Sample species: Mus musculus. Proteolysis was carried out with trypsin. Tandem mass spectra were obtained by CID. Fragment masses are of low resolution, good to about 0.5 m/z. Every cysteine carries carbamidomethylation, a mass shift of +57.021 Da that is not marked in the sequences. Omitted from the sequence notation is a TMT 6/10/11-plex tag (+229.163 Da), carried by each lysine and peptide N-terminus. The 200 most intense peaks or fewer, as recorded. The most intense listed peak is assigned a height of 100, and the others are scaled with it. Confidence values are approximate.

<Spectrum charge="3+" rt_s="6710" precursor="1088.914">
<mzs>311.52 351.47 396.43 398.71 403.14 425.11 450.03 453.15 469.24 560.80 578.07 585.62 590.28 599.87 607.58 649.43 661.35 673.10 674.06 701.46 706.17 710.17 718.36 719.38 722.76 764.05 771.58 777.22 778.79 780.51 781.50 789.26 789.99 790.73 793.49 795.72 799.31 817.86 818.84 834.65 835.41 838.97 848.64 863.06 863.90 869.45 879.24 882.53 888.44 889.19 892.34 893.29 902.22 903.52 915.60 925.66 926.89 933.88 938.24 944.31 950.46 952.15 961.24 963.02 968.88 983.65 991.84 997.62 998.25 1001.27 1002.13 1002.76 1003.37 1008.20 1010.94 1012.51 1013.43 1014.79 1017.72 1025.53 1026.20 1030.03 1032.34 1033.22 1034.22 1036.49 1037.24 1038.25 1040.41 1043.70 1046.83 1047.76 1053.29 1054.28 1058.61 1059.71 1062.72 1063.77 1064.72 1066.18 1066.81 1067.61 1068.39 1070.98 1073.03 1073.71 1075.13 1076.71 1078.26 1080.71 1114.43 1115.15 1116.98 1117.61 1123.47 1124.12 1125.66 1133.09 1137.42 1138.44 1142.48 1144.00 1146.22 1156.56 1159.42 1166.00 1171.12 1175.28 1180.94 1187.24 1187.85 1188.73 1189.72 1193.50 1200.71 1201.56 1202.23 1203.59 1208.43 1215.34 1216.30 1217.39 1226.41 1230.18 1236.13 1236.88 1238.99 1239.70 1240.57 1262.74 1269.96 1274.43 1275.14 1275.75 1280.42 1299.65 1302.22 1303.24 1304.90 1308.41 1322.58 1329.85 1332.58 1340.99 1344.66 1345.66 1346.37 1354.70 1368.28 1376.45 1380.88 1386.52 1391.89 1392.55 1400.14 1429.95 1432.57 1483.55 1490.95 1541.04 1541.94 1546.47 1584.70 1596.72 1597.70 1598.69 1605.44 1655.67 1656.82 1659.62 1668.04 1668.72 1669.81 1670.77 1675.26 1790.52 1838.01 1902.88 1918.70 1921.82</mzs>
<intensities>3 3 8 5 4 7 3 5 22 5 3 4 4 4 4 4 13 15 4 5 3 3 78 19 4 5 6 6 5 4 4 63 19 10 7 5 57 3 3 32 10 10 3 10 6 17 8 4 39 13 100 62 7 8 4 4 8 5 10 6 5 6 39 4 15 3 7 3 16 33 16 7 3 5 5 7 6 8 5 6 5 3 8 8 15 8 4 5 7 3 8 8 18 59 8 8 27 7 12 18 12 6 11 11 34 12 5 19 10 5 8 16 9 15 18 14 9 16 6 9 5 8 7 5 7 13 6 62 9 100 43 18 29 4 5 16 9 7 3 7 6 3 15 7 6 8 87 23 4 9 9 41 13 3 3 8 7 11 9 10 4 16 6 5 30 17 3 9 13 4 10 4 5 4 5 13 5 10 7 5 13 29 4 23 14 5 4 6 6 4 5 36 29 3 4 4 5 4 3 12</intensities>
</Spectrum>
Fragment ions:
403.14,y3+
469.24,b3+
661.35,y5+
718.36,y6+
719.38,y6+ isotope
789.26,y7+
799.31,y15++
834.65,y16++ or b15++
863.06,y17++
888.44,y8+
892.34,b7+
893.29,b7+ isotope
961.24,y19++
968.88,b18++
1001.27,y9+
1002.13,y9+ isotope
1025.53,y20++
1032.34,b19++
1114.43,y10+
1123.47,b21-H2O++
1138.44,y22++
1187.24,y23++
1201.56,y11+
1238.99,b23++
1274.43,b24++
1344.66,b11+
1345.66,b11+ isotope
1596.72,y15+
1668.72,b15+
1669.81,b15+ isotope
Putative peptide: APAPPTQPPEEPVGAPAVQSILVAGEEDIR
P(correct): 99%
Not ruled out: none found
Bond coverage: 16 of 29 | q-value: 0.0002 | Taxon: Mus musculus | Measured neutral mass: 3263.720 Da | Specificity: one end was not made by the enzyme | Residues whose order the peaks leave open: A1-A3, P4-Q7, P9-E10, P12-V13, G14-A15, P16-V18, D28-R30